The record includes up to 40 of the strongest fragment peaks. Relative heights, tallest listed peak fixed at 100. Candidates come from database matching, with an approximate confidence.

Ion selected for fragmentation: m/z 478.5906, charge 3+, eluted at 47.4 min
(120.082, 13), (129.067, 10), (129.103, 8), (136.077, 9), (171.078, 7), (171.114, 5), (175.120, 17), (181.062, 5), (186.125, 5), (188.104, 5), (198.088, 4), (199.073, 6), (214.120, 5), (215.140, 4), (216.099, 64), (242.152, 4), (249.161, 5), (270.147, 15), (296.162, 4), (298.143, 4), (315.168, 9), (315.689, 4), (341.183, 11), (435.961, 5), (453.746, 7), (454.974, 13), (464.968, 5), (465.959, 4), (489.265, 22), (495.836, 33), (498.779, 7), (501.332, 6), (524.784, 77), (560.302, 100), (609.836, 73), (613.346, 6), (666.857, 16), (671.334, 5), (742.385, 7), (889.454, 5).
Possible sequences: {"TNVAAAFEEAVRR": 0.99}
Modified residues: none
Elemental formula: C61H100N20O20
Monoisotopic mass: 1432.7423 Da
Mass error: +5.4 ppm
Matched intensity: 76%
Bonds covered: 9 of 12
Source protein: Ras-related protein Rab-9A (RAB9A, P51151)
Position in protein: 159-171
Observed mass: 1432.750 Da
Order not fixed by the main ion series: F7-E8, A10-R12
Assignments:
mz,ion
120.082,immonium F
171.114,int VA
175.120,y(1)
186.125,int NV-CO
188.104,a(2)
198.088,b(2)-H2O
199.073,b(2)-NH3
214.120,int NV
216.099,b(2)
242.152,int VAA
298.143,b(3)-NH3
315.168,b(3)
315.689,y(5)²⁺
453.746,y(7)²⁺
489.265,y(8)²⁺
501.332,y(4)
524.784,y(9)²⁺
560.302,y(10)²⁺
609.836,y(11)²⁺
613.346,y(5)-NH3
666.857,y(12)²⁺
742.385,y(6)-NH3
889.454,y(7)-NH3

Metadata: Derived from Homo sapiens. The technique used to fragment the peptides was HCD.